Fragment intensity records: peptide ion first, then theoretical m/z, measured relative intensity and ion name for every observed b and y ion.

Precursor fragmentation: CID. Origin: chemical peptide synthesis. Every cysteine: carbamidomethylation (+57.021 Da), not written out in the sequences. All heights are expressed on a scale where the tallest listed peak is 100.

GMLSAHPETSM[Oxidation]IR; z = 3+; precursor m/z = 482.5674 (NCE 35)
[
175.12[1] y1
189.07[8] b2
218.12[1] y3++
261.64[1] y4++
288.20[1] y2
299.14[1] b6++
302.15[3] b3
376.68[1] y6++
389.19[2] b4
412.19[1] b8++
425.21[2] y7++
435.24[1] y3
460.22[1] b5
462.72[1] b9++
493.74[1] y8++
506.23[1] b10++
522.27[1] y4
529.26[7] y9++
572.77[31] y10++
597.28[1] b6
629.32[100] y11++
636.29[1] b12++
694.84[1] y12++
752.36[1] y6
823.38[1] b8
849.41[1] y7
]

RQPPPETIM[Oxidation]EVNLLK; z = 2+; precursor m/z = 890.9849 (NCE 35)
[
260.20[2] y2
285.17[14] b2
373.28[9] y3
382.22[1] b3
460.25[3] b8++
479.27[2] b4
487.32[12] y4
488.28[2] y8++
533.77[9] b9++
576.33[5] b5
586.39[14] y5
598.29[10] b10++
603.33[4] y10++
647.83[17] b11++
700.38[7] y12++
704.85[21] b12++
705.37[33] b6
715.43[9] y6
748.91[6] y13++
761.39[100] b13++
806.42[10] b7
817.93[27] b14++
862.47[15] y7
919.50[12] b8
975.55[4] y8
1066.54[10] b9
1076.60[8] y9
1195.58[18] b10
1205.64[2] y10
1294.65[18] b11
1302.70[4] y11
1399.75[3] y12
1408.69[11] b12
1496.80[29] y13
1521.77[16] b13
1624.86[2] y14
1634.86[8] b14
]

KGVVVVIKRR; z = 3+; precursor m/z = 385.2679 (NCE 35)
[
143.10[1] b3++
166.11[1] y2++
175.12[10] y1
186.12[1] b2
230.16[1] y3++
242.17[1] b5++
285.19[1] b3
286.70[2] y4++
331.22[2] y2
336.24[3] y5++
348.24[1] b7++
385.77[1] y6++
412.29[1] b8++
435.31[12] y7++
459.32[2] y3
483.33[2] b5
484.84[16] y8++
490.34[4] b9++
513.35[100] y9++
572.40[1] y4
582.40[1] b6
671.47[1] y5
695.48[1] b7
770.54[1] y6
869.60[1] y7
]

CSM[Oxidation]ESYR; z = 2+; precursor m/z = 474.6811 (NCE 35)
[
175.12[52] y1
248.07[30] b2
277.63[10] y4++
338.18[48] y2
351.15[26] y5++
394.67[17] y6++
395.11[44] b3
425.21[100] y3
524.15[27] b4
554.26[90] y4
611.18[10] b5
701.29[85] y5
774.24[17] b6
788.32[22] y6
]